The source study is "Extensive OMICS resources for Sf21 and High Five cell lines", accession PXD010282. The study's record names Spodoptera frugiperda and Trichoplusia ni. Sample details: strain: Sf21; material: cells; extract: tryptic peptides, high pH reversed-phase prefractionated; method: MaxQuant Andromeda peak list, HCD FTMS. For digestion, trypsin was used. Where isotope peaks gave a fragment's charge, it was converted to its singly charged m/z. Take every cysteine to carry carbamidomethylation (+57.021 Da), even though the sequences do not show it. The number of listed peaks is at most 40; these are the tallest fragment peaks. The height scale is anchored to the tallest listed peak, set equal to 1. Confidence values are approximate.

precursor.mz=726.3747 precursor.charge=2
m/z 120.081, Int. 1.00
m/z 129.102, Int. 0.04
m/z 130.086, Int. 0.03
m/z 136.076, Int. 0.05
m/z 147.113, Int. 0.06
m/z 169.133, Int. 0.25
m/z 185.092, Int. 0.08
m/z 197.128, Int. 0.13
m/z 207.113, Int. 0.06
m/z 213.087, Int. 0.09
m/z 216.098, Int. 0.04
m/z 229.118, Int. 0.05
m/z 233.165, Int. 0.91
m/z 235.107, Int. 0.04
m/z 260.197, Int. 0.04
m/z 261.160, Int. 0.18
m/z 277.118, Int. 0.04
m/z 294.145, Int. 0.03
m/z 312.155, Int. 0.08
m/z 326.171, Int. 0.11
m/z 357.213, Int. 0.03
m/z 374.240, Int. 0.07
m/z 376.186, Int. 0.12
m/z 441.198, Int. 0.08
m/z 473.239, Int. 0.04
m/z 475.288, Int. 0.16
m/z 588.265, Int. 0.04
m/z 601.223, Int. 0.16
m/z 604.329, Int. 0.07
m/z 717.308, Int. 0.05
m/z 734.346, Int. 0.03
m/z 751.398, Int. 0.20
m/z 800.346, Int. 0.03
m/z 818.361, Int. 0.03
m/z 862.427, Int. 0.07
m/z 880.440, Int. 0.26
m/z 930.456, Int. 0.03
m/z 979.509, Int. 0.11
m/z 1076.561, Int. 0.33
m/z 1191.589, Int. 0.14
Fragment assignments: 147.113: y1+ +K, 260.197: y2+ +L, 374.240: y3+ +N, 475.288: y4+ +T, 604.329: y5+ +E, 751.398: y6+ +F, 880.440: y7+ +E, 979.509: y8+ +V, 1076.561: y9+ +P, 1191.589: y10+ +D, 261.160: b2+ +FI, 376.186: b3+ +D, 473.239: b4+ +P, 129.102: y1-H2O+, 130.086: y1-NH3+, 357.213: y3-NH3+, 862.427: y7-H2O+, 233.165: a2+, 169.133: PV-CO internal, 185.092: DP-CO internal, 197.128: PV internal, 213.087: DP internal, 216.098: TN internal, 229.118: ID internal, 277.118: EF internal, 312.155: DPV internal, 326.171: IDP internal, 441.198: DPVE internal, 120.081: immonium F
Candidate peptides:
#1 FIDPVEFETNLK [99%]
Modified residues: none; Chemical formula: C68H102N14O21; Calculated mass: 1450.7344 Da; Mass error: +0.3 ppm; Observed mass: 1450.735 Da